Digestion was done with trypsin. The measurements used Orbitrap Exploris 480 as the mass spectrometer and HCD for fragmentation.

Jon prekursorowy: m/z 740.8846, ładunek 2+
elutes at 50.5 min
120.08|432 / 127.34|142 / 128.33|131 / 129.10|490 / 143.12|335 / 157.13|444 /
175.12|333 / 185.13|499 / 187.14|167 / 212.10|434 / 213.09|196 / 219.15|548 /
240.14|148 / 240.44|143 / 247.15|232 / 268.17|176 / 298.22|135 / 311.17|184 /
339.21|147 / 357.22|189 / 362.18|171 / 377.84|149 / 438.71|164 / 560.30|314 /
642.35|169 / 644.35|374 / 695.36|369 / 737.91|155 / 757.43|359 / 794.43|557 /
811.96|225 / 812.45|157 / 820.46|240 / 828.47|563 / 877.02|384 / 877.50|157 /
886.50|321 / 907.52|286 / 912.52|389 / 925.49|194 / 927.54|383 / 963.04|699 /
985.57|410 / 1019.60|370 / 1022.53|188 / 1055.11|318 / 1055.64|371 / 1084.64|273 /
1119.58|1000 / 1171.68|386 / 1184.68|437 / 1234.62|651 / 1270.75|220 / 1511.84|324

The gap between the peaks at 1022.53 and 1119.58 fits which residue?
The two peaks differ by 97.05; this matches proline (P), residue mass 97.05.

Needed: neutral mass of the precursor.
1479.755 Da, i.e. (m/z − 1.00728) × 2.

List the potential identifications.
#1 VFDPDLVEIFMR (99%)

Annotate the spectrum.
1119.58,y9
1234.62,y10
794.43,y6
219.15,a2
120.08,imm. F
695.36,y5
175.12,y1
560.30,y9²⁺
907.52,y7
247.15,b2
1022.53,y8
362.18,b3

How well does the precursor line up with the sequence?
Theoretical m/z 740.8789; mass error +7.7 ppm.

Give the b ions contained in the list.
b2 and b3.

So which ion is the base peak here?
Peak at m/z 1119.58, assigned y9: the last 9 residues (PDLVEIFMR), charge 1+.

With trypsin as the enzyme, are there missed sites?
There are none.